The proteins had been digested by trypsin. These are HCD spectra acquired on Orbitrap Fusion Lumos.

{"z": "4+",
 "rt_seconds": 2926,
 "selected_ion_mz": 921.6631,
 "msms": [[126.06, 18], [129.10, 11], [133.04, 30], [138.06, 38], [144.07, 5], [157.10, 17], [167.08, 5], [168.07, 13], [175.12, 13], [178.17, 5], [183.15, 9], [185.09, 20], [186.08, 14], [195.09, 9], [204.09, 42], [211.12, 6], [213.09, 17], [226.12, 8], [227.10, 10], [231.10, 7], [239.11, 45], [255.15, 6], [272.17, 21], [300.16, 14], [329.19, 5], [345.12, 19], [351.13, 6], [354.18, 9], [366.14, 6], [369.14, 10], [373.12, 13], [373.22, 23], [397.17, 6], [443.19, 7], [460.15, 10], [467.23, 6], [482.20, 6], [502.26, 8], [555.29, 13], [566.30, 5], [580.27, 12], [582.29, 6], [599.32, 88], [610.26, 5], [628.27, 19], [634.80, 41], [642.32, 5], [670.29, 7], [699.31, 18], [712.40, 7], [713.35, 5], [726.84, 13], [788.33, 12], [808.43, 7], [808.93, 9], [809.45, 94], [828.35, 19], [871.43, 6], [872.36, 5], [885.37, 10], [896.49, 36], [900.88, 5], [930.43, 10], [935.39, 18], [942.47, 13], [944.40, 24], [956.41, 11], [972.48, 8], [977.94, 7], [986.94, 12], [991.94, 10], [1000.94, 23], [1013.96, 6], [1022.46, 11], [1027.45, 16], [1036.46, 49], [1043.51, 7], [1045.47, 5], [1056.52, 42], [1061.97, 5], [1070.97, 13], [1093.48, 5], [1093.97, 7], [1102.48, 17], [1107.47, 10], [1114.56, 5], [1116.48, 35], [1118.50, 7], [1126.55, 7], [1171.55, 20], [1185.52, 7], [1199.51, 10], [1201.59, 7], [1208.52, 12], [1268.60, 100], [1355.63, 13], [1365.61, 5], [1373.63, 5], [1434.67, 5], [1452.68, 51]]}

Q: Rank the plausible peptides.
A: HTSSSGAAEGASC(cam)SERPAGSLAC(cam)PSPN(deam)C(cam)SPLPETPR
Confidence: 0.99

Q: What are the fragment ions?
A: 133.04 is Imm-C(cam), 157.10 is internal PS-CO, 167.08 is internal PS-H2O, 175.12 is y1, 185.09 is internal PS, 211.12 is a2, 213.09 is internal PN(deam), 226.12 is internal PAG, 227.10 is internal PE, 231.10 is internal ET, 239.11 is b2, 255.15 is y2-NH3, 272.17 is y2, 300.16 is y5²⁺, 345.12 is internal C(cam)PS, 373.12 is internal PN(deam)C(cam), 373.22 is y3, 397.17 is internal PSPN(deam), 443.19 is b10²⁺, 460.15 is internal SPN(deam)C(cam), 482.20 is b5-H2O, 502.26 is y4, 582.29 is y5-NH3, 599.32 is y5, 610.26 is b7-H2O, 628.27 is b7, 634.80 is y11²⁺, 670.29 is internal PN(deam)C(cam)SPL, 699.31 is b8, 712.40 is y6, 726.84 is y13²⁺, 788.33 is b16²⁺, 809.45 is y7, 828.35 is b9, 885.37 is b10, 896.49 is y8, 900.88 is b19²⁺, 935.39 is b20-H2O²⁺, 944.40 is b20²⁺, 956.41 is b11, 991.94 is b21-H2O²⁺, 1000.94 is b21²⁺, 1027.45 is b22-H2O²⁺, 1036.46 is b22²⁺, 1056.52 is y9, 1107.47 is b23-H2O²⁺, 1116.48 is b23²⁺, 1171.55 is y10, 1199.51 is b25-H2O²⁺, 1208.52 is b25²⁺, 1268.60 is y11, 1355.63 is y12, 1434.67 is y13-H2O, 1452.68 is y13

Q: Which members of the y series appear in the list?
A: y1, y2, y3, y4, y5, y6, y7, y8, y9, y10, y11, y12 and y13.

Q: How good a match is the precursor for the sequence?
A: The expected m/z is 921.6584, making the error +5.1 ppm.